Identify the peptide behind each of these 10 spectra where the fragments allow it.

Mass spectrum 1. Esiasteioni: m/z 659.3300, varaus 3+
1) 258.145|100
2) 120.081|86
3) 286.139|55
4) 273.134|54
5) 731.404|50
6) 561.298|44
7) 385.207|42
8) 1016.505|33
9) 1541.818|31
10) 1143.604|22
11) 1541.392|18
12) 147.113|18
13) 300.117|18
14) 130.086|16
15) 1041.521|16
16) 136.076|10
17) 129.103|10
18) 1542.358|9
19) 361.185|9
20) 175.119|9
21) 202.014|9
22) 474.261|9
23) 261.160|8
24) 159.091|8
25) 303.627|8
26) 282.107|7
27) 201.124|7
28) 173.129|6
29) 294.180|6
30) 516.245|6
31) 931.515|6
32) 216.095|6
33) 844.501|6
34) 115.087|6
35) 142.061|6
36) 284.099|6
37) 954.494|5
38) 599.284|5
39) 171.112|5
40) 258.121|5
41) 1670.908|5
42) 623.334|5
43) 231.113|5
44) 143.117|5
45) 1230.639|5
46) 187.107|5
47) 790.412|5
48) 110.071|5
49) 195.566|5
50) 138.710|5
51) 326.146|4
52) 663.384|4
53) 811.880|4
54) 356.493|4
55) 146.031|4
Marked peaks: {"a_3": 258.145, "b_3": 286.139, "y_7": 731.404, "y_5": 561.298, "b_4": 385.207, "y_11": 1143.604, "SPD internal": 300.117, "y_3": 361.185, "y_1": 175.119, "y_4": 474.261, "SPD-H2O internal": 282.107, "SL internal": 201.124, "SL-CO internal": 173.129, "b_5": 516.245, "y_9": 931.515, "QS internal": 216.095, "y_8": 844.501, "b_6-H2O": 599.284, "AV internal": 171.112, "AV-CO internal": 143.117, "y_12": 1230.639, "VS internal": 187.107}
Proposed peptide: GDIVMTQSPDSLAVSLGER selected as M+1
How sure: more likely than not, 80%
Close rivals: GDIVMTQ[Deamidated]SPDSLAVSLGER, less likely, 10%
A deamidated peptide is hard to tell from a heavier isotope of the unmodified one.
Protein's organism: Homo sapiens
Observed mass: 1974.968 Da (M+1 peak)

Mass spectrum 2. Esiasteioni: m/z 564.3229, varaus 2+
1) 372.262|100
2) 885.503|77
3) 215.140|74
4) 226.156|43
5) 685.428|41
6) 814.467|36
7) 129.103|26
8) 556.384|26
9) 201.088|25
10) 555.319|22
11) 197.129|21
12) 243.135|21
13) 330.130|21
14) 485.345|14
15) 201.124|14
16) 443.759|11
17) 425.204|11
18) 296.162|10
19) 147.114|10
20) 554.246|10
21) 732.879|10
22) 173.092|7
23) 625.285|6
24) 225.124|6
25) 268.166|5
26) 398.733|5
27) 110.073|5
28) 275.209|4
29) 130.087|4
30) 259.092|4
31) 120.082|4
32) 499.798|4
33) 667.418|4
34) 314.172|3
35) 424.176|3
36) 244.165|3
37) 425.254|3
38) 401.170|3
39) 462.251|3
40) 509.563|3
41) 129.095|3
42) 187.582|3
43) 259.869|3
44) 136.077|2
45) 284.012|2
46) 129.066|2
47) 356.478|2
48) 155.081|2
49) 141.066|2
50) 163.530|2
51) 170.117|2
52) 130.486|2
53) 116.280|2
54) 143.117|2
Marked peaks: {"y_3": 372.262, "y_8": 885.503, "a_2": 215.140, "PK internal": 226.156, "y_6": 685.428, "y_7": 814.467, "y_1-H2O": 129.103, "y_5": 556.384, "AE internal": 201.088, "p-H2O^2": 555.319, "b_2": 243.135, "AEE internal": 330.130, "y_4": 485.345, "b_4-H2O": 425.204, "b_3-H2O": 296.162, "y_1": 147.114, "b_5-H2O": 554.246, "AE-CO internal": 173.092, "b_6-H2O": 625.285, "b_2-H2O": 225.124, "y_7-H2O^2": 398.733, "y_2": 275.209, "y_1-NH3": 130.087, "EE internal": 259.092, "y_9^2": 499.798, "y_6-H2O": 667.418, "b_3": 314.172, "AEEA internal": 401.170}
Proposed peptide: ELAEEALPKK
How sure: almost certain, 99%
Modified residues: none
Explained intensity: 84%
Protein's organism: Homo sapiens
Observed mass: 1126.631 Da

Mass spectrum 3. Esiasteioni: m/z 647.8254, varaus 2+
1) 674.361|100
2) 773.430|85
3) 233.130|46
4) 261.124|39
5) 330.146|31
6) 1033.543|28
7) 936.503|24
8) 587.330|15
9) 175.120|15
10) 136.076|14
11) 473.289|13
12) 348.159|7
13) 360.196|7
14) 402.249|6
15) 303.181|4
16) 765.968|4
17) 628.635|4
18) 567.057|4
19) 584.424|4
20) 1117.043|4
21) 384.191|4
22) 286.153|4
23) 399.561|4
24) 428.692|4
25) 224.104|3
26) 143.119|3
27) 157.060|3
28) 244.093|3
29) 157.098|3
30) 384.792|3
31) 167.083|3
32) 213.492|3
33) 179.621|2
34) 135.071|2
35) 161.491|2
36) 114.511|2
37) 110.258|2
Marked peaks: {"y_6": 674.361, "y_7": 773.430, "PY-CO internal": 233.130, "PY internal": 261.124, "SPY-H2O internal": 330.146, "y_9": 1033.543, "y_8": 936.503, "y_5": 587.330, "y_1": 175.120, "immonium Y": 136.076, "y_4": 473.289, "SPY internal": 348.159, "PYV internal": 360.196, "y_3": 402.249, "y_2": 303.181, "y_2-NH3": 286.153, "b_2-H2O": 157.060, "b_3-H2O": 244.093}
Proposed peptide: SSSPYVSNAVQR
How sure: almost certain, 99%
Modified residues: none
Explained intensity: 88%
Protein's organism: Homo sapiens
Observed mass: 1293.636 Da

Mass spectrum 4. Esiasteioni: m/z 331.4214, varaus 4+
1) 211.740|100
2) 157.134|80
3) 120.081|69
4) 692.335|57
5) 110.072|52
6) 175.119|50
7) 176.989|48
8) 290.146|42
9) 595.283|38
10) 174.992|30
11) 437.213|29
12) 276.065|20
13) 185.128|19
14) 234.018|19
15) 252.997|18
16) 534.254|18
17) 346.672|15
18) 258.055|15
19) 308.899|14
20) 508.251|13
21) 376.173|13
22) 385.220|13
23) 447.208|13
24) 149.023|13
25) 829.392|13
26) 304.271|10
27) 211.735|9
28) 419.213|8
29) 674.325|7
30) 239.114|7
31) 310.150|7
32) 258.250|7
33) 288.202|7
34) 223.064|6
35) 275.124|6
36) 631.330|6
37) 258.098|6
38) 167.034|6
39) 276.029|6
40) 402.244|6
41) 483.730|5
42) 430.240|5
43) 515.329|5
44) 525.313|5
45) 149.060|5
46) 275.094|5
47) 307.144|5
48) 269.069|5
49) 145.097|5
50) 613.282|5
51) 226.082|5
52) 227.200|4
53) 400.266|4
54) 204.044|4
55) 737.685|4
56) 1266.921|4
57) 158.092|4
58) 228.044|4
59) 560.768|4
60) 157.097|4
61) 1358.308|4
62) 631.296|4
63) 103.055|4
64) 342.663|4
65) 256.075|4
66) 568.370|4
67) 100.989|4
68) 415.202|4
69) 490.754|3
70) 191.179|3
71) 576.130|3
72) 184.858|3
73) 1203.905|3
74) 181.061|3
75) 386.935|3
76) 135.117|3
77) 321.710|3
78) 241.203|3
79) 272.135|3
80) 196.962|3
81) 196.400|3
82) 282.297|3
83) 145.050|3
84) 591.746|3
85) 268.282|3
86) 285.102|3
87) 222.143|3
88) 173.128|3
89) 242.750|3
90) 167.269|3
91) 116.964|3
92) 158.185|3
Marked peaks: {"a_2": 157.134, "immonium F": 120.081, "y_6": 692.335, "immonium H": 110.072, "y_1": 175.119, "y_2": 290.146, "y_5": 595.283, "y_3": 437.213, "b_2": 185.128, "y_9^2": 534.254, "y_6^2": 346.672, "y_4": 508.251, "THH internal": 376.173, "ATHH internal": 447.208, "y_7": 829.392, "y_6-H2O": 674.325, "TH internal": 239.114, "ATH internal": 310.150, "HH internal": 275.124, "b_6": 631.330, "y_8^2": 483.730, "y_1-NH3": 158.092, "y_10-H2O^2": 560.768, "y_7^2": 415.202, "y_2-H2O": 272.135}
Proposed peptide: ALATHHPSAFDR
How sure: almost certain, 99%
Modified residues: none
Explained intensity: 52%
Protein's organism: Homo sapiens
Observed mass: 1321.656 Da

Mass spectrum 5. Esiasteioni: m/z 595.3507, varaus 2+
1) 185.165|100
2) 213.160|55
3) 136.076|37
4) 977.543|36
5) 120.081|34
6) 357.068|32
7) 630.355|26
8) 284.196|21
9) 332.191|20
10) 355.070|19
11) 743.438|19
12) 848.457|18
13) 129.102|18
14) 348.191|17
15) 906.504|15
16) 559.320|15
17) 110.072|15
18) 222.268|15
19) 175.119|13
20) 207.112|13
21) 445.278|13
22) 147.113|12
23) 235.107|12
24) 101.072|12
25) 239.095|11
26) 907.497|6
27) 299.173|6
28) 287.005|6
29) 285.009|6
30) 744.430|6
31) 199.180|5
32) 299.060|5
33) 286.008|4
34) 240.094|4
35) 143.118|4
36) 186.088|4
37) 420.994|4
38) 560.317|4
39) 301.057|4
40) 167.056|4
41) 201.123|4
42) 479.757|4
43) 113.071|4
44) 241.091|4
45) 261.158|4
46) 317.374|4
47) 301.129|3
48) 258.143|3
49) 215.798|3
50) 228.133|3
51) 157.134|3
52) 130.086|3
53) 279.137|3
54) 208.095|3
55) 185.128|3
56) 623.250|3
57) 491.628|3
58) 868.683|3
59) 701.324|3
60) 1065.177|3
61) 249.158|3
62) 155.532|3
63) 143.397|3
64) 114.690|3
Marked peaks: {"a_2": 185.165, "b_2": 213.160, "immonium Y": 136.076, "y_9": 977.543, "y_6": 630.355, "b_3": 284.196, "y_3": 332.191, "y_7": 743.438, "y_1-H2O": 129.102, "IAY internal": 348.191, "y_8": 906.504, "y_5": 559.320, "AY-CO internal": 207.112, "y_4": 445.278, "y_1": 147.113, "AY internal": 235.107, "immonium Q": 101.072, "LAN internal": 299.173, "AN internal": 186.088, "y_2-NH3": 258.143, "NI internal": 228.133, "IA-CO internal": 157.134, "y_1-NH3": 130.086, "IA internal": 185.128}
Proposed peptide: VIAYLANIGQK
How sure: almost certain, 99%
Modified residues: none
Explained intensity: 62%
Protein's organism: Homo sapiens
Observed mass: 1188.687 Da

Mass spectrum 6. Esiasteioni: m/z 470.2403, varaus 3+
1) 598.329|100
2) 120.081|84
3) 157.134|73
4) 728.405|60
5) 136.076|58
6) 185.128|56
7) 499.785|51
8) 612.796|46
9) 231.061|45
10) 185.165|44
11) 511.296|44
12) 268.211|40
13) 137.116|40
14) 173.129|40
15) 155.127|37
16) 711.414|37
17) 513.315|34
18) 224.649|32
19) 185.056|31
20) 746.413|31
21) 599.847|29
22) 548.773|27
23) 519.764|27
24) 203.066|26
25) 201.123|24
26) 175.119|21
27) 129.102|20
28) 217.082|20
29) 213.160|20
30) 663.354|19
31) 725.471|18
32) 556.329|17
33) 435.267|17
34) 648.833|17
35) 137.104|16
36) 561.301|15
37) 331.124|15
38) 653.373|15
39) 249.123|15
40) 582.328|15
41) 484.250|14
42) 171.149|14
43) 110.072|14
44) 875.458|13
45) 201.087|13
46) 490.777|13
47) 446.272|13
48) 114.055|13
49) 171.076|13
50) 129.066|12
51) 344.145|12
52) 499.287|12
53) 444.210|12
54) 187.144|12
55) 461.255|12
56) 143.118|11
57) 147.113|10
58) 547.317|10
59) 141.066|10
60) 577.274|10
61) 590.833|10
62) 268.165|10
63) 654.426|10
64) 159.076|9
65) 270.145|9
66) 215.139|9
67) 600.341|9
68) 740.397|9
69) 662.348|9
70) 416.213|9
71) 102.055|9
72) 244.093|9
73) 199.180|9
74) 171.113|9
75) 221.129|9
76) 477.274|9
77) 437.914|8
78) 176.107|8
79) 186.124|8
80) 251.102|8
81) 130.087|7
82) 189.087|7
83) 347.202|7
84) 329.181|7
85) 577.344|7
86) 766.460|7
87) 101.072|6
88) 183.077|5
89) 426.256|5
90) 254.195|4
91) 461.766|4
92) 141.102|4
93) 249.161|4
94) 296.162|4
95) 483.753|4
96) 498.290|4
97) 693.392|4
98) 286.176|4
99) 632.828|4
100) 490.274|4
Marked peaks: {"a_2": 157.134, "y_7-H2O": 728.405, "immonium Y": 136.076, "b_2": 185.128, "y_11^2": 612.796, "y_7": 746.413, "y_9^2": 519.764, "y_1": 175.119, "y_5": 561.301, "y_8": 875.458, "y_4": 446.272, "y_10^2": 577.274, "immonium E": 102.055, "y_3": 347.202}
Proposed peptide: ALADYEGKDVATR
How sure: almost certain, 99%
Modified residues: none
Explained intensity: 23%
Protein's organism: Homo sapiens
Observed mass: 1407.699 Da

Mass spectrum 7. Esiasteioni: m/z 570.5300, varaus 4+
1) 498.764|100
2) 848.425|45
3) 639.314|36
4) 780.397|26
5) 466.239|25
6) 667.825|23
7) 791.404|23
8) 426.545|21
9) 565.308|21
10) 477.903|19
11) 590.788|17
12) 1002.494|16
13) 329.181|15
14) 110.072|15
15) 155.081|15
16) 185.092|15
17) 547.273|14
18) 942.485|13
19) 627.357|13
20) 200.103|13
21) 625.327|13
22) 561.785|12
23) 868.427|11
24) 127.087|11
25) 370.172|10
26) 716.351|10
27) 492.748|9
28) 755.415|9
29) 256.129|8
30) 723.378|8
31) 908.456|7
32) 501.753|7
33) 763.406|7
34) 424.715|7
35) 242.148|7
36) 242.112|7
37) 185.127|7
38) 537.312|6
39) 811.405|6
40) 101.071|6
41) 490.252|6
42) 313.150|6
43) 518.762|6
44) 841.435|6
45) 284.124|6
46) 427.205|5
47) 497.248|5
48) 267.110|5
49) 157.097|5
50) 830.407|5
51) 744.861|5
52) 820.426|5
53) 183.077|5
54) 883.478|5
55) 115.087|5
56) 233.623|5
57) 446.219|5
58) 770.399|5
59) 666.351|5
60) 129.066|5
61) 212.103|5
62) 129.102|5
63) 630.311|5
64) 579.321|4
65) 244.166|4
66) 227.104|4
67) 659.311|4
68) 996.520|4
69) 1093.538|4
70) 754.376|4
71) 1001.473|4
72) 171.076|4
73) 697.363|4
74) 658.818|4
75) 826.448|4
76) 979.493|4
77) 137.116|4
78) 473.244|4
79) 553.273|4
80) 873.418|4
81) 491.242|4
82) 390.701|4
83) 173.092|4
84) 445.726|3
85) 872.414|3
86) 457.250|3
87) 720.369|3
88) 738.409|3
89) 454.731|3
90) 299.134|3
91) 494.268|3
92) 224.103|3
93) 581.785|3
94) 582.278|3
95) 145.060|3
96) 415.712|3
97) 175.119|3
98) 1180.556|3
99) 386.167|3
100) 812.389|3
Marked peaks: {"y_1": 175.119}
Proposed peptide: ANEM[Oxidation]KSGGGPGPSGSETPPPPRR
How sure: about even, 60%
Observed mass: 2278.091 Da

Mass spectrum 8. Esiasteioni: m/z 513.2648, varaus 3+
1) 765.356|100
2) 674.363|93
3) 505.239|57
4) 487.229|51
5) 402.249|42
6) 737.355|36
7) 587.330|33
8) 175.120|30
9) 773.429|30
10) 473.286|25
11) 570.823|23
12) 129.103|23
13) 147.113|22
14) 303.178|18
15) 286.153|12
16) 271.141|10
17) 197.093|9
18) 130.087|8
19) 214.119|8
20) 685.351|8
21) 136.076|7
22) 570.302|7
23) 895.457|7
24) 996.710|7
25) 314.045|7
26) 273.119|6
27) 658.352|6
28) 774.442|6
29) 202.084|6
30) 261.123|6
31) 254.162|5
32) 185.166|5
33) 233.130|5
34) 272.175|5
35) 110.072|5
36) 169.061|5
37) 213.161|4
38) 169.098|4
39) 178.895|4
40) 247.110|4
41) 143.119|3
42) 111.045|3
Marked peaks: {"b_7": 765.356, "y_6": 674.363, "b_5": 505.239, "b_5-H2O": 487.229, "y_3": 402.249, "y_5": 587.330, "y_1": 175.120, "y_7": 773.429, "y_4": 473.286, "y_2": 303.178, "y_2-NH3": 286.153, "immonium Y": 136.076, "y_5-NH3": 570.302, "SNA internal": 273.119, "SN internal": 202.084, "PY internal": 261.123, "PY-CO internal": 233.130}
Proposed peptide: RSSSSPYVSNAVQR
How sure: almost certain, 99%
Modified residues: none
Explained intensity: 70%
Protein's organism: Homo sapiens
Observed mass: 1536.773 Da

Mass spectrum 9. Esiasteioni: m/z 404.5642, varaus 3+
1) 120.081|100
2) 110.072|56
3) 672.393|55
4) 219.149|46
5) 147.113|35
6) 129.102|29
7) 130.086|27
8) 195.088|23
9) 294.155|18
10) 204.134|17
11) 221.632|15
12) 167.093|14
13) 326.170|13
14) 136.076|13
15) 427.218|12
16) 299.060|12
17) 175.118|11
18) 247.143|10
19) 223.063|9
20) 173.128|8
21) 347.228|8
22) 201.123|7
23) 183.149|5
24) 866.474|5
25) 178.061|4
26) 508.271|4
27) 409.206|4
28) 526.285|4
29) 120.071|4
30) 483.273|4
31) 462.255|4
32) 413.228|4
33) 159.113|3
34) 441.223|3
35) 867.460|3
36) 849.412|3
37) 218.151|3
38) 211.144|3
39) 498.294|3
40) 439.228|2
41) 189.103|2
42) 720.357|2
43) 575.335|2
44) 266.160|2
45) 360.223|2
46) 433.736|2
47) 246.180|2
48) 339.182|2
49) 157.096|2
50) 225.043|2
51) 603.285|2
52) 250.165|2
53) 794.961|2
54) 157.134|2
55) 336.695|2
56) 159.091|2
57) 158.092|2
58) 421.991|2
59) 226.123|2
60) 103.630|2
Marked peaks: {"immonium F": 120.081, "immonium H": 110.072, "y_6": 672.393, "a_2": 219.149, "y_1": 147.113, "y_1-H2O": 129.102, "y_1-NH3": 130.086, "GH internal": 195.088, "VGH internal": 294.155, "GH-CO internal": 167.093, "PLD internal": 326.170, "PLDT internal": 427.218, "b_2": 247.143, "TV-CO internal": 173.128, "y_3": 347.228, "TV internal": 201.123, "PL-CO internal": 183.149, "y_8": 866.474, "PLDTV internal": 526.285, "y_9^2": 483.273, "y_4": 462.255, "FVGH internal": 441.223, "PL internal": 211.144, "y_5": 575.335, "y_8^2": 433.736, "y_2": 246.180, "VG internal": 157.096, "y_6^2": 336.695}
Proposed peptide: VFVGHPLDTVK
How sure: almost certain, 99%
Modified residues: none
Explained intensity: 77%
Protein's organism: Homo sapiens
Observed mass: 1210.671 Da

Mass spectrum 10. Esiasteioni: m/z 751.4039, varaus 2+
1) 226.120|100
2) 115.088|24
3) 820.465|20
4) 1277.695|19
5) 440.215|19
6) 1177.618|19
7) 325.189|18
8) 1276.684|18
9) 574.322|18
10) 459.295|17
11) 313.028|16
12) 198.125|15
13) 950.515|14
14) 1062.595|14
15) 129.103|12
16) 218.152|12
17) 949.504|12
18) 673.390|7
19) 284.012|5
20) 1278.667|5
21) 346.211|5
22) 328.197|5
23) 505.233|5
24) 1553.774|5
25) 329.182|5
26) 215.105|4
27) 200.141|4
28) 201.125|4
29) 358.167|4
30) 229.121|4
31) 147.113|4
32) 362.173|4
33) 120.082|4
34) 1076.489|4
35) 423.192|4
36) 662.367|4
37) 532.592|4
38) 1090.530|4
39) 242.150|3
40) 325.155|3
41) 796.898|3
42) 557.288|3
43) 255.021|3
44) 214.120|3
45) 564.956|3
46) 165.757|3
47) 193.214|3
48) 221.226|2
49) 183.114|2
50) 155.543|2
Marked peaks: {"b_2": 226.120, "y_7": 820.465, "y_11 iso1": 1277.695, "b_4": 440.215, "y_10": 1177.618, "b_3": 325.189, "y_11": 1276.684, "y_5": 574.322, "y_4": 459.295, "a_2": 198.125, "y_9": 1062.595, "y_1-H2O": 129.103, "y_2": 218.152, "y_8": 949.504, "y_6": 673.390, "y_3": 346.211, "y_6-H2O^2": 328.197, "DLEF internal": 505.233, "y_3-NH3": 329.182, "VD internal": 215.105, "y_2-H2O": 200.141, "y_2-NH3": 201.125, "DL internal": 229.121, "y_1": 147.113, "FVD internal": 362.173, "immonium F": 120.082, "b_4-NH3": 423.192, "LQ internal": 242.150}
Proposed peptide: PQVDLEFVDLQAK
How sure: almost certain, 99%
Modified residues: none
Explained intensity: 76%
Protein's organism: Homo sapiens
Observed mass: 1500.793 Da

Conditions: Species sampled: Homo sapiens. Ions fragmented via HCD.